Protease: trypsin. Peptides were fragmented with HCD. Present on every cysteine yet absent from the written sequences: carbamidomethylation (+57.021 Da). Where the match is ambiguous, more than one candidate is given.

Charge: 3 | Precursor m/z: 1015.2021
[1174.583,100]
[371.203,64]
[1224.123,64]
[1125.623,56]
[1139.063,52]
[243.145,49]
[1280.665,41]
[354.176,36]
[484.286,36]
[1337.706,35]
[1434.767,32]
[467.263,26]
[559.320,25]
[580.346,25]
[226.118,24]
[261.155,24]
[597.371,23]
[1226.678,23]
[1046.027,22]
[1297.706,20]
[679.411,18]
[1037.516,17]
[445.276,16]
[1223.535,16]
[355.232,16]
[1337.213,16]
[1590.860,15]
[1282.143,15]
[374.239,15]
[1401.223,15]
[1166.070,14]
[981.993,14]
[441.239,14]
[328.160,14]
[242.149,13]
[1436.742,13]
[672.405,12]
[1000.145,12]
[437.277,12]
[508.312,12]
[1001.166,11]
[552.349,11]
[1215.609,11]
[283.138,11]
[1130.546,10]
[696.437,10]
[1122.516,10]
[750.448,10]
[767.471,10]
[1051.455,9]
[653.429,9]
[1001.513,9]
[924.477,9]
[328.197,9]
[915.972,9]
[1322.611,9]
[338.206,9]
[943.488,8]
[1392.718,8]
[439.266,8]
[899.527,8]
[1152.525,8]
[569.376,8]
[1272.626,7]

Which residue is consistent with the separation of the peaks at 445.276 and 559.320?
Subtraction gives 114.044, which matches the residue mass of asparagine (N) (114.043).

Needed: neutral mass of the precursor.
(m/z − 1.00728) × 3 = 3042.584 Da.

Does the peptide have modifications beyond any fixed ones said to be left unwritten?
Yes. On the peptide: carbamylation on the N-terminus.

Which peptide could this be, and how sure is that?
[Carbamyl]-AKQLLVAWQDQEGVHATPENLINALNK
Estimated confidence: 98%

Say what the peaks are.
y21^2: 1174.583
b3: 371.203
y22^2: 1224.123
y10: 1125.623
y20^2: 1139.063
b2: 243.145
y23^2: 1280.665
b3-NH3: 354.176
b4: 484.286
y24^2 13C: 1337.706
y13: 1434.767
b4-NH3: 467.263
y5: 559.320
b5-NH3: 580.346
b2-NH3: 226.118
y2: 261.155
b5: 597.371
y11: 1226.678
y19^2: 1046.027
y12: 1297.706
b6-NH3: 679.411
y19-NH3^2: 1037.516
y4: 445.276
int QLL: 355.232
y24^2: 1337.213
y15: 1590.860
y3: 374.239
y25^2: 1401.223
y21-NH3^2: 1166.070
y18^2: 981.993
int QL: 242.149
y6: 672.405
y22-NH3^2: 1215.609
y20-NH3^2: 1130.546
b6: 696.437
b7-NH3: 750.448
b7: 767.471
y17^2: 924.477
y17-NH3^2: 915.972
y25-NH3^2: 1392.718
y8: 899.527
a5: 569.376

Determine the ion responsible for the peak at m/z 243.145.
The peak at m/z 243.145 is assigned to b2, which represents the first 2 residues (AK), charge 1+.

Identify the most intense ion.
It is y21^2 at m/z 1174.583: the last 21 residues (AWQDQEGVHATPENLINALNK), charge 2+.

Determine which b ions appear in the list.
b2, b3, b4, b5, b6 and b7.

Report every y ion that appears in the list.
y2, y3, y4, y5, y6, y8, y10, y11, y12, y13, y15, y17, y18, y19, y20, y21, y22, y23, y24 and y25.